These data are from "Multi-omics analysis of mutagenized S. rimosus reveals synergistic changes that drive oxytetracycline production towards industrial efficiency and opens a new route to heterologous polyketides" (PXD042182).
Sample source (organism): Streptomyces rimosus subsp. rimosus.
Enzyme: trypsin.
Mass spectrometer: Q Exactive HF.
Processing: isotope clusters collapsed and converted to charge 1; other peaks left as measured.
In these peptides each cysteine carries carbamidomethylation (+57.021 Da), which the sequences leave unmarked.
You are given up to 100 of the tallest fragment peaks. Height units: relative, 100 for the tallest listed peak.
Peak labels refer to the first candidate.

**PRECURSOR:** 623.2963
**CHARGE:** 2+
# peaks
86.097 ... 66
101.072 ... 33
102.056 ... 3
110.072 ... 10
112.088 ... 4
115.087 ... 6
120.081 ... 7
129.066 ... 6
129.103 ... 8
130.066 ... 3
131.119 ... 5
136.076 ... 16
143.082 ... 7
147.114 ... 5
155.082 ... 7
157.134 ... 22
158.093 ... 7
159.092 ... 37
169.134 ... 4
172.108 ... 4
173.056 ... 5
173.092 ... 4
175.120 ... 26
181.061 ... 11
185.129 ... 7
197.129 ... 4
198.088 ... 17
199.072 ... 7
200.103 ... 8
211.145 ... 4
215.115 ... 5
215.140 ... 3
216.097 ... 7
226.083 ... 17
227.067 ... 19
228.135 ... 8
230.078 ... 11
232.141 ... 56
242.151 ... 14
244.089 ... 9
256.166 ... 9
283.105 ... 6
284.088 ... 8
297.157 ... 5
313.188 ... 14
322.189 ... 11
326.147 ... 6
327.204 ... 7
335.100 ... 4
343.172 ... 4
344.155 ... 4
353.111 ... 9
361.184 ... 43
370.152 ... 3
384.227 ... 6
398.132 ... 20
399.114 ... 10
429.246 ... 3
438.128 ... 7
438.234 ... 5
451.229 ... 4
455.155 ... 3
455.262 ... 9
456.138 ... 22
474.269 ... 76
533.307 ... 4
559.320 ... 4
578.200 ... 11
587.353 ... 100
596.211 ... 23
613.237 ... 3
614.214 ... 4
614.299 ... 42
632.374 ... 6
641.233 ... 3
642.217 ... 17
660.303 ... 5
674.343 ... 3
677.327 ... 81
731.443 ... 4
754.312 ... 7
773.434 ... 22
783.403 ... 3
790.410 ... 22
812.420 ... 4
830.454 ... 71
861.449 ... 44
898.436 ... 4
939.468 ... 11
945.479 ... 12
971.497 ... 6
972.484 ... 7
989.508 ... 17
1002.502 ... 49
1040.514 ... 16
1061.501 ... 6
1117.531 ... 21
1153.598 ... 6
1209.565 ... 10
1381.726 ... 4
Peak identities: 86.10 immonium L/I, 101.07 a1, 102.06 immonium E, 112.09 immonium R-NH3, 158.09 y1-NH3, 159.09 immonium W, 173.06 internal-DG, 175.12 y1, 215.12 y2-NH3, 216.10 a2, 226.08 b2-H2O, 227.07 b2-NH3, 230.08 internal-GDG, 232.14 y2, 283.11 b3-H2O, 284.09 b3-NH3, 343.17 y3-H2O, 344.16 y3-NH3, 361.18 y3, 398.13 b4-H2O, 399.11 b4-NH3, 455.16 b5-H2O, 456.14 b5-NH3, 474.27 y4, 587.35 y5, 614.30 parent-H2O^2, 641.23 b6-H2O, 642.22 b6-NH3, 754.31 b7-H2O, 773.43 y6, 830.45 y7, 945.48 y8, 1002.50 y9, 1117.53 y10
Interpretation: QDGDGWLLEGR
Certainty: 99%
Calculated mass: 1244.5786 Da; Intensity explained: 58%; Backbone bonds with an ion: 10 of 10; Measured neutral mass: 1244.578 Da; Residues the ladder does not order: none